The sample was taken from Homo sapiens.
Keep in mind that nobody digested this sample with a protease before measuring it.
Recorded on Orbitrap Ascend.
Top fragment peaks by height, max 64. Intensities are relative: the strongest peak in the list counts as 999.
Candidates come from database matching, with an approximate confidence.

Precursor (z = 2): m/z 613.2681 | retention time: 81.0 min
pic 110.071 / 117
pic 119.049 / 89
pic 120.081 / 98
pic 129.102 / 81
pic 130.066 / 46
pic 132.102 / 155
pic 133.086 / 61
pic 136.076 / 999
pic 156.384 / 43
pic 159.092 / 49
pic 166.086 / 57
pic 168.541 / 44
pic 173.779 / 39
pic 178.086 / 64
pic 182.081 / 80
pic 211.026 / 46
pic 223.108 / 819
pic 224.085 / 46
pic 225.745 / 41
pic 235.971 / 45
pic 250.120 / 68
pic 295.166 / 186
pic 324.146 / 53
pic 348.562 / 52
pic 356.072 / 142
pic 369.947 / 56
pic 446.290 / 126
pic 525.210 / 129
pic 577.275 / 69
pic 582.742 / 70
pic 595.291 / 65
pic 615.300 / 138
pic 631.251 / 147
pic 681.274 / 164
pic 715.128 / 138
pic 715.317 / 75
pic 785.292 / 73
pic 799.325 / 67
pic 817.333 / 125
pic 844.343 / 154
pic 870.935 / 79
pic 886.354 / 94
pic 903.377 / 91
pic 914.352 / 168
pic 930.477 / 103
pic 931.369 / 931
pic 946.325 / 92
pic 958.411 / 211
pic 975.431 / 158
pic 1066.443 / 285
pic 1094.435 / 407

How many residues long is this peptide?
A total of 9 residues.

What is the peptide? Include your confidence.
SYNEHWNYL
Reliability: 99%

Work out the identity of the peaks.
imm(H) 110.071; y1 132.102; imm(Y) 136.076; imm(W) 159.092; a2 223.108; y2 295.166; internal HW 324.146; y4-H2O 577.275; y4 595.291; b5 631.251; y5-NH3 715.317; b6-H2O 799.325; b6 817.333; a7 903.377; b7-NH3 914.352; b7 931.369; y7-NH3 958.411; y7 975.431; a8 1066.443; b8 1094.435

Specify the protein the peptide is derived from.
Tumor necrosis factor receptor superfamily member 3 (LTBR, P36941), residues 87 to 95.